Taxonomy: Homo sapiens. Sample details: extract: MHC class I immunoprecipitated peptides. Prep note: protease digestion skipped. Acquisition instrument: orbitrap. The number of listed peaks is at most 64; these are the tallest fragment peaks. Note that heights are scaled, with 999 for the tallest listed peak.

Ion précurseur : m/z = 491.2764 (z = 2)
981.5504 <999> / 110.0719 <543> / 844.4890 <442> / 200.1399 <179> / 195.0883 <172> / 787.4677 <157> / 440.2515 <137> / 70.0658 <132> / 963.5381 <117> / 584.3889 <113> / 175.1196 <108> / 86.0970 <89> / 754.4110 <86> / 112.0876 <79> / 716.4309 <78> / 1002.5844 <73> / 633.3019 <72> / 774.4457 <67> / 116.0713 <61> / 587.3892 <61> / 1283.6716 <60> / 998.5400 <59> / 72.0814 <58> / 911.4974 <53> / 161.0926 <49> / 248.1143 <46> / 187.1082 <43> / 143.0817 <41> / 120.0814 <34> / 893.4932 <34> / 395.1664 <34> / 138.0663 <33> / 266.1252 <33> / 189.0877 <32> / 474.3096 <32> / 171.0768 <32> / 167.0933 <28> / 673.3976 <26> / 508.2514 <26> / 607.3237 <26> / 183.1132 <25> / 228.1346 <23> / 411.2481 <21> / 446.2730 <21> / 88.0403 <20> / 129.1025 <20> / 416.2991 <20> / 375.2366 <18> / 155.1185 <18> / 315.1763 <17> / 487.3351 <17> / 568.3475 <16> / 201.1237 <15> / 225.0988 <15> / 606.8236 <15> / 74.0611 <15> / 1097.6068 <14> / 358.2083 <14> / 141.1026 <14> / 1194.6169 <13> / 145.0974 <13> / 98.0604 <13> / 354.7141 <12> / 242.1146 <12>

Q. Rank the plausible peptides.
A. HGAEIVSLR
Confidence: 99%
Competing matches: none

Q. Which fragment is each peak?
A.
m/z 72.0814: imm V
m/z 86.0970: imm L/I
m/z 110.0719: imm H
m/z 112.0876: imm R-NH3
m/z 167.0933: a2
m/z 175.1196: y1
m/z 195.0883: b2
m/z 248.1143: b3-H2O
m/z 266.1252: b3
m/z 358.2083: y3-NH3
m/z 375.2366: y3
m/z 395.1664: b4
m/z 474.3096: y4
m/z 508.2514: b5
m/z 587.3892: y5
m/z 607.3237: b6
m/z 716.4309: y6
m/z 787.4677: y7
m/z 844.4890: y8
m/z 981.5504: prec

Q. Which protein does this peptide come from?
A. Uncharacterized protein C3orf38 (C3orf38, Q5JPI3), residues 193 to 201.

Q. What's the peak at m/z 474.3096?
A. Peak at m/z 474.3096, assigned y4: the last 4 residues (VSLR), charge 1+.

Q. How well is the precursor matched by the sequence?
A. The calculated value is m/z 491.2774, and the resulting error is -2.1 ppm.

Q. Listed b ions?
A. b2, b3, b4, b5 and b6.